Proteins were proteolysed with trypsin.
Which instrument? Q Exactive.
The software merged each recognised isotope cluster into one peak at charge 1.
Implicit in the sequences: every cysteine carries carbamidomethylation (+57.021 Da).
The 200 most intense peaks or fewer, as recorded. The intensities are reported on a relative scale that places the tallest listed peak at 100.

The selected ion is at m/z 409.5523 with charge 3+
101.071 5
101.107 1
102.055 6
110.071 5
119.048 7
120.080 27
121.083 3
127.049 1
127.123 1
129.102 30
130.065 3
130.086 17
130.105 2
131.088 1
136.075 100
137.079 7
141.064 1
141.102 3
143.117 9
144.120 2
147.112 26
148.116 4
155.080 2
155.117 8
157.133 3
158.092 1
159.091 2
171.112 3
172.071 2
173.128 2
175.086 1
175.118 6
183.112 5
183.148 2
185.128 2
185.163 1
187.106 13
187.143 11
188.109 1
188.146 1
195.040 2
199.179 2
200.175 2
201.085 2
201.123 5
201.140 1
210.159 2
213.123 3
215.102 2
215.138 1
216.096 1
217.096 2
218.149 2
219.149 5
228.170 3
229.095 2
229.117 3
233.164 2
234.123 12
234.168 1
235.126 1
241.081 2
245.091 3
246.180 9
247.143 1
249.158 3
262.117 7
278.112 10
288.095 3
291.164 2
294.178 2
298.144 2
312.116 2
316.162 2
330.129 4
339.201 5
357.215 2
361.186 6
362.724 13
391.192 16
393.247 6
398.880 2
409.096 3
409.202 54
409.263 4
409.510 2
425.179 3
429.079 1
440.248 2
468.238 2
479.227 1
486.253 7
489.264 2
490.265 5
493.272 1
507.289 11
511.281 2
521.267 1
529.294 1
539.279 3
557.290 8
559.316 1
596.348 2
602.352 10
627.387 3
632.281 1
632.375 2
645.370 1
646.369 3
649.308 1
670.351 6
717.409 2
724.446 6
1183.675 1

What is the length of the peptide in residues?
Number of residues: 10.

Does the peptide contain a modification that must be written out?
No modifications to list.

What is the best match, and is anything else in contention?
1) KVEEAYNFVK: almost certain

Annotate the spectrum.
136.08 -> imm Y; 129.10 -> y1-18; 120.08 -> imm F; 147.11 -> y1; 130.09 -> y1-17; 234.12 -> int(NF-28); 507.29 -> y4; 278.11 -> int(YN); 246.18 -> y2; 557.29 -> b5; 262.12 -> int(NF); 137.08 -> imm Y iso1; 486.25 -> b4; 393.25 -> y3; 361.19 -> int(NFV); 670.35 -> y5; 102.06 -> imm E; 201.12 -> int(VE-28); 219.15 -> int(FV-28); 490.27 -> y4-17; 339.20 -> b3-18; 330.13 -> int(EEA); 148.12 -> y1 iso1; 539.28 -> b5-18; 228.17 -> b2; 229.12 -> int(VE); 121.08 -> imm F iso1; 425.18 -> int(YNF); 200.18 -> a2; 210.16 -> b2-18; 468.24 -> b4-18; 357.22 -> b3; 130.11 -> y1-18 iso1; 312.12 -> int(EEA-18); 201.09 -> int(EA); 247.14 -> int(FV); 131.09 -> y1-17 iso1; 101.11 -> a1; 529.29 -> a5; 235.13 -> int(NF-28) iso1

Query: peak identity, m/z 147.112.
At m/z 147.112 the ion is y1, which denotes the last residue (K), charge 1+.

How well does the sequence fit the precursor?
Against the calculated m/z of 409.5520, the error is +0.6 ppm.

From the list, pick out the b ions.
b2, b3, b4 and b5.